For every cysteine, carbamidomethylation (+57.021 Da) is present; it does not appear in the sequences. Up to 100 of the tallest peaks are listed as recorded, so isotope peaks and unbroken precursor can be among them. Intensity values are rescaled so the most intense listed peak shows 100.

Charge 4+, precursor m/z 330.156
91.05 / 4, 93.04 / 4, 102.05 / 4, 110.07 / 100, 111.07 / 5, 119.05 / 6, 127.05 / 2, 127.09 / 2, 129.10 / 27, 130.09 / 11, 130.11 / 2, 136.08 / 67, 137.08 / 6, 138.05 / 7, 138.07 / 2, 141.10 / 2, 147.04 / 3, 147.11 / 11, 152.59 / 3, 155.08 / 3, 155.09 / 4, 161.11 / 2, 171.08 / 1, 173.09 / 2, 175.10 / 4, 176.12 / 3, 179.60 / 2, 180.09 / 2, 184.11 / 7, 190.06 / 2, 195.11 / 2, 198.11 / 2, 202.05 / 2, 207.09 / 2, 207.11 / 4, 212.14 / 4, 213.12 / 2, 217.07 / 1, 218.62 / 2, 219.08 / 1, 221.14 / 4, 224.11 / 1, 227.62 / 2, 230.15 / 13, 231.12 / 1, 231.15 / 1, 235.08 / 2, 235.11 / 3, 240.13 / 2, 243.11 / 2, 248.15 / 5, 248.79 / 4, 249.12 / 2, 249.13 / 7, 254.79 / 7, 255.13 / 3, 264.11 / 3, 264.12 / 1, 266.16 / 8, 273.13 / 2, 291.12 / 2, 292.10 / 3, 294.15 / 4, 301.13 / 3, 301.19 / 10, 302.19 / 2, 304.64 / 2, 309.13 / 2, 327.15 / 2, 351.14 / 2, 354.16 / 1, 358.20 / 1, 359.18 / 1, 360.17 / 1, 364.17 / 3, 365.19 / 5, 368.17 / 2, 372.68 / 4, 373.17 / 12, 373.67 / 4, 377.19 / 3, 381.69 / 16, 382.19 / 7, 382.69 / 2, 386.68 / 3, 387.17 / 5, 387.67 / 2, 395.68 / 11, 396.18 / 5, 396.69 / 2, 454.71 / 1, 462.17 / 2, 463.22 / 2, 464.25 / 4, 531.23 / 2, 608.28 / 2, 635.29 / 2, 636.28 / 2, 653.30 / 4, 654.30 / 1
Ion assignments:
- y1 +K, 147.11
- y2 +M[Oxidation], 294.15
- y3 +A, 365.19
- b2 +HK, 266.16
- b3++ +E, 198.11
- b6 +SGN, 653.30
- b6++, 327.15
- b7++ +H, 395.68
- b7+++, 264.12
- y1-H2O, 129.10
- y1-NH3, 130.09
- y2-CH4SO, 230.15
- y3-CH4SO, 301.19
- y4-CH4SO, 464.25
- b2-H2O, 248.15
- b2-NH3, 249.13
- b3-H2O, 377.19
- b6-H2O, 635.29
- b6-NH3, 636.28
- b7-H2O++, 386.68
- b7-NH3++, 387.17
- internal YA-CO, 207.11
- internal AM[Oxidation], 219.08
- internal YA, 235.11
- internal HY-CO, 273.13
- internal HY, 301.13
- internal GNH, 309.13
- imm E, 102.05
- imm H, 110.07
- imm Y, 136.08
- imm H 13C, 111.07
- y1-H2O 13C, 130.11
- imm Y 13C, 137.08
- y2-CH4SO 13C, 231.15
- y3-CH4SO 13C, 302.19
- b7-NH3++ 13C, 387.67
- b7++ 13C, 396.18
- b7++ 13C2, 396.69
- b6 13C, 654.30
Suggested sequence: HKESGNHYAM[Oxidation]K (high, 99%)
Calculated mass: 1316.5932 Da

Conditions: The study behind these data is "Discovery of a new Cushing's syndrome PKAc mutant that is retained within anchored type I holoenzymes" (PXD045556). Organisms in this study: Escherichia coli and Homo sapiens. Sample details: material: purified recombinant PKA catalytic subunit; genotype: PKAc W196G; method: nano-LC C18, Orbitrap Fusion, HCD DDA.